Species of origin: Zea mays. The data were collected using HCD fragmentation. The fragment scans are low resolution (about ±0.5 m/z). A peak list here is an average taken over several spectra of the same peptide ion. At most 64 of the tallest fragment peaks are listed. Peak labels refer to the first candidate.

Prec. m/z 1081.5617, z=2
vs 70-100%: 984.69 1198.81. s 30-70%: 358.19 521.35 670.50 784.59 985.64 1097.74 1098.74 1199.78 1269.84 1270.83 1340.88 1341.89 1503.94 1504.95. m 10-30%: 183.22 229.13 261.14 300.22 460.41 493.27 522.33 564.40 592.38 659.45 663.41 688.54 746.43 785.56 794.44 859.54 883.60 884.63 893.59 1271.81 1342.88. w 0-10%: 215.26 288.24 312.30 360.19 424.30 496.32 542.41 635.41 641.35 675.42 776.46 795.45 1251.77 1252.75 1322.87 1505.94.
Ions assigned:
288.24 y2
460.41 y4
670.50 y6
784.59 y7
883.60 y8
984.69 y9
1097.74 y10
1198.81 y11
1269.84 y12
635.41 y12++
1340.88 y13
1503.94 y14
659.45 b6
893.59 b8
1322.87 y13-H2O
641.35 b6-H2O
794.44 a7
1251.77 y12-H2O or a12
785.56 y7 13C
884.63 y8 13C
985.64 y9 13C
1098.74 y10 13C
1199.78 y11 13C
1270.83 y12 13C
1341.89 y13 13C
1504.95 y14 13C
Candidate: SDVPMEYAATITVNPLTALR (99%)
Calculated mass: 2161.1089 Da
Bonds covered: 11 of 19
Residues whose order the peaks leave open: S1-E6, P15-L16, T17-A18, L19-R20